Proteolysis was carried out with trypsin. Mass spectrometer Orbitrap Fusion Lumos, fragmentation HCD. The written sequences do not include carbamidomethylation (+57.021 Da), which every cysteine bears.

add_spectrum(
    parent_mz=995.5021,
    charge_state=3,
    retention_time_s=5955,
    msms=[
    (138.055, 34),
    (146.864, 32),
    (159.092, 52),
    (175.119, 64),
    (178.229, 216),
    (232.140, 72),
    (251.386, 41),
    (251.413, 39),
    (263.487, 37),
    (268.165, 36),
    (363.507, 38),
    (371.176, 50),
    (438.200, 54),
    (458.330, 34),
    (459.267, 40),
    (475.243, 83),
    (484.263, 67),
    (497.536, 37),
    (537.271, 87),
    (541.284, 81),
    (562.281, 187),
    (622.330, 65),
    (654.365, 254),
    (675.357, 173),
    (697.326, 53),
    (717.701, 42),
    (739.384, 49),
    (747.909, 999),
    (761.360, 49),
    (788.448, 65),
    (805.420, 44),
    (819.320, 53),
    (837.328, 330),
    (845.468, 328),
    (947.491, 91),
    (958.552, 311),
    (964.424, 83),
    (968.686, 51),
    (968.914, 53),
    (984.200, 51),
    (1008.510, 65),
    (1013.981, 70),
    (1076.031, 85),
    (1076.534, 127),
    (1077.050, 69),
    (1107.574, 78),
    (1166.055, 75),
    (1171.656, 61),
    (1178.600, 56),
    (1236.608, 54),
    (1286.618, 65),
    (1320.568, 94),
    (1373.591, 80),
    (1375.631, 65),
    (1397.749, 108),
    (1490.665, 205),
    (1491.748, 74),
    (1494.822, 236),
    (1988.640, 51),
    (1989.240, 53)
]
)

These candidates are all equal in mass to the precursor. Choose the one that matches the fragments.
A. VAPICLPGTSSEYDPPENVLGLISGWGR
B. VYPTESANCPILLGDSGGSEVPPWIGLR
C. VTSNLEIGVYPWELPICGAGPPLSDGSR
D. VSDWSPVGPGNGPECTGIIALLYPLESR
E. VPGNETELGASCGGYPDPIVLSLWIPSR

A, i.e. VAPICLPGTSSEYDPPENVLGLISGWGR. b and y ions matched to peaks: 19 for A, 1 for B, 2 for C, 2 for D and 1 for E.

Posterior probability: 99%
Fragment ions: 175.119 y1; 232.140 y2; 475.243 y4; 562.281 y5; 675.357 y6; 788.448 y7; 845.468 y8; 958.552 y9; 1171.656 y11; 1397.749 y13; 1494.822 y14; 747.909 y14^2; 805.420 y15^2; 1166.055 y22^2; 268.165 b3; 541.284 b5; 654.365 b6; 1375.631 b13; 1490.665 b14; 739.384 y14-NH3^2; 371.176 internal PIC; 438.200 internal PPEN; 484.263 internal PICL; 159.092 Imm-W